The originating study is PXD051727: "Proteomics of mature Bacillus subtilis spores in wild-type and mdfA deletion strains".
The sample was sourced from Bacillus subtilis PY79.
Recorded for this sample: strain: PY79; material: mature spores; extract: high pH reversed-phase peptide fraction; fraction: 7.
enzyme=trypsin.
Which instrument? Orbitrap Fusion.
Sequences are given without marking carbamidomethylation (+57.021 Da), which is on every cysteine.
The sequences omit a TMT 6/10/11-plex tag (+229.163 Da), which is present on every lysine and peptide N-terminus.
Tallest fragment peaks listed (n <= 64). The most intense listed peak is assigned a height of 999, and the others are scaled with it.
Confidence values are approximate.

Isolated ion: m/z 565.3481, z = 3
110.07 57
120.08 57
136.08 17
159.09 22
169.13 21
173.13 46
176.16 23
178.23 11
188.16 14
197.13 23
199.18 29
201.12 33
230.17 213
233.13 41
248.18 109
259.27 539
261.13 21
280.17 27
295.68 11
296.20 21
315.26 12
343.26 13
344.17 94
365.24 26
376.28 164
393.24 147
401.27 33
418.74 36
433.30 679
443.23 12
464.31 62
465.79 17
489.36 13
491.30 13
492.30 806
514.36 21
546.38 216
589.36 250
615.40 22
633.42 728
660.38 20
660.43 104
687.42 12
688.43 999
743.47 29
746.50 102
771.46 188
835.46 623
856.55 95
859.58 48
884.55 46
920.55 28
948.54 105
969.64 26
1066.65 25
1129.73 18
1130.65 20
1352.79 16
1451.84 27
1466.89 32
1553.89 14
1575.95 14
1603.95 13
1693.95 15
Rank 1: YVPVM[Oxidation]LISIGK
P(correct): 0.80
Competing matches: YVPVM[Oxidation]LLSIGK, 0.15
I/L variants: identical fragment masses.
Measured neutral mass: 1693.022 Da
What each peak is (top candidate): 376.28 y1 | 433.30 y2 | 546.38 y3 | 633.42 y4 | 746.50 y5 | 859.58 y6 | 393.24 b1 | 492.30 b2 | 589.36 b3 | 688.43 b4 | 835.46 b5 | 948.54 b6 | 615.40 y4-H2O | 771.46 b5-CH4SO | 884.55 b6-CH4SO | 1130.65 b8-H2O | 365.24 a1 | 464.31 a2 | 660.43 a4 | 920.55 a6 | 169.13 int(VP-CO) | 173.13 int(IS-CO) | 197.13 int(VP) | 201.12 int(IS) | 233.13 int(M[Oxidation]L-CO) | 261.13 int(M[Oxidation]L) | 296.20 int(VPV) | 344.17 int(PVM[Oxidation]) | 443.23 int(VPVM[Oxidation]) | 136.08 imm Y | 230.17 tag ion